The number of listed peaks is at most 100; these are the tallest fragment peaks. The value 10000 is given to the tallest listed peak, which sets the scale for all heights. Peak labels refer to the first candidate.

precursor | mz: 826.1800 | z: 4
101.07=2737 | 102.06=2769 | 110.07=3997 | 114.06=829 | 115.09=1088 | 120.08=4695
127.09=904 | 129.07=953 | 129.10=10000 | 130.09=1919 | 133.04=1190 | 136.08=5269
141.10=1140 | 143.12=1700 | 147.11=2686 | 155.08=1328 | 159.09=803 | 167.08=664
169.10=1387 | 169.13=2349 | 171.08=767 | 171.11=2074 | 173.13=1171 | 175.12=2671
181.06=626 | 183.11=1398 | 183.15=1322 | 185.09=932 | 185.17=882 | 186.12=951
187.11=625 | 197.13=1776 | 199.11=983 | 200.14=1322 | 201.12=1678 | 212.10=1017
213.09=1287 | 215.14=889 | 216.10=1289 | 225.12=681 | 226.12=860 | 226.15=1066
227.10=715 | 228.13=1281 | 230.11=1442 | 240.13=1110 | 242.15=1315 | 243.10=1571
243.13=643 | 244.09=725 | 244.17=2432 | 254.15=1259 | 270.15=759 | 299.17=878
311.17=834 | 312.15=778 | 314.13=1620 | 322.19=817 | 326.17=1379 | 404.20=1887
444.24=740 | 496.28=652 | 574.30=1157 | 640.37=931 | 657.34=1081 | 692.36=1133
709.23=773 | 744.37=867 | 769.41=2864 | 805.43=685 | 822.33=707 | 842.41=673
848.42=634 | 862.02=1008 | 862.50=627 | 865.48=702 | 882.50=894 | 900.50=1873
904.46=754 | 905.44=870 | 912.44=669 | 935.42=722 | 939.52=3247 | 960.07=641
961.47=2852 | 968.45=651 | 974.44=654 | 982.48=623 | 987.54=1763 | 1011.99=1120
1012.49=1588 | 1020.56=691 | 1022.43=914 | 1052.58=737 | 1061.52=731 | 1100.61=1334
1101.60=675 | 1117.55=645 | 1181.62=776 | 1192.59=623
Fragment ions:
101.07  imm. Q
102.06  imm. E
110.07  imm. H
129.10  y(1)-H2O
130.09  y(1)-NH3
133.04  imm. C(cam)
147.11  y(1)
226.15  y(2)-H2O
244.17  y(2)
299.17  internal GIQ
314.13  internal SEP
326.17  internal EPV
404.20  y(3)
444.24  b(4)
496.28  internal PVEIG
574.30  y(5)
640.37  b(6)
657.34  internal PTKGIC[Carbamidomethyl]
769.41  b(7)
865.48  b(8)-NH3
882.50  b(8)
900.50  y(8)
939.52  b(9)
961.47  y(17)++
987.54  y(9)
1011.99  y(18)++
1012.49  y(18)++ 13C
1052.58  b(10)
1061.52  y(19)++
1100.61  y(10)
1192.59  b(22)-H2O++
Interpretation: KVSEPVEIGIQVTPDEDDHLLSPTKGIC[Carbamidomethyl]PK
Match confidence: near certain, 99%
Calculated monoisotopic mass: 3300.6912 Da; Explained intensity: 43%; Bonds covered: 16 of 29

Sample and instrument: Material from Homo sapiens was analysed. Digestion protease: trypsin. Tandem mass spectra were obtained by HCD.